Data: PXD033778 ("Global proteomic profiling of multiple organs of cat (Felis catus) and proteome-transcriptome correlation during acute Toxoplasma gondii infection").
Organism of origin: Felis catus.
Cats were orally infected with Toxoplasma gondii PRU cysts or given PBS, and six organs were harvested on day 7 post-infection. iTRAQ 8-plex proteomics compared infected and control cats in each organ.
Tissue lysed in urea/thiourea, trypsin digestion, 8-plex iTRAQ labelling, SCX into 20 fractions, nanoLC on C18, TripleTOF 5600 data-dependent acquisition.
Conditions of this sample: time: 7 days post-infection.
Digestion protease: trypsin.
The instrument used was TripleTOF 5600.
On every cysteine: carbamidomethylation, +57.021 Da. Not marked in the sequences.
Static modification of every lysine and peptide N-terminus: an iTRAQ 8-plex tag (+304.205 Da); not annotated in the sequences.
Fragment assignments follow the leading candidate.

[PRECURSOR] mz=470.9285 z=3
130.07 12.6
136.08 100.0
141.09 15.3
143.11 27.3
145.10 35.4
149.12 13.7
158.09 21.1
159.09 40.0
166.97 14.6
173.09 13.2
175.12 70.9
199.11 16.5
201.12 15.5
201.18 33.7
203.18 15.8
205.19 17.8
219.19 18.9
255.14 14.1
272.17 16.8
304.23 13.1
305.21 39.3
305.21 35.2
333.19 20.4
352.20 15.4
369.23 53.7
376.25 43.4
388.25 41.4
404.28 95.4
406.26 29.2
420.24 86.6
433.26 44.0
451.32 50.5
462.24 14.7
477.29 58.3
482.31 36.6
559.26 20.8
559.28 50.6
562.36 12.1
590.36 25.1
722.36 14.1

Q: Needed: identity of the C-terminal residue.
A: That is arginine (R).

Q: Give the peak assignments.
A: 175.12 -> y_1, 333.19 -> y_3, 462.24 -> y_4, 559.28 -> y_5, 722.36 -> y_6, 404.28 -> b_1, 590.36 -> b_2, 158.09 -> y_1-17, 562.36 -> a_2, 136.08 -> Y immonium, 159.09 -> W immonium, 305.21 -> intact tag

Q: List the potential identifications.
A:
- VWVYPEGTR (prob. 99%)

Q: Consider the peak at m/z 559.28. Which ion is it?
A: At m/z 559.28: y_5, corresponding to the last 5 residues (PEGTR), charge 1+.

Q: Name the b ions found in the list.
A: b1 and b2.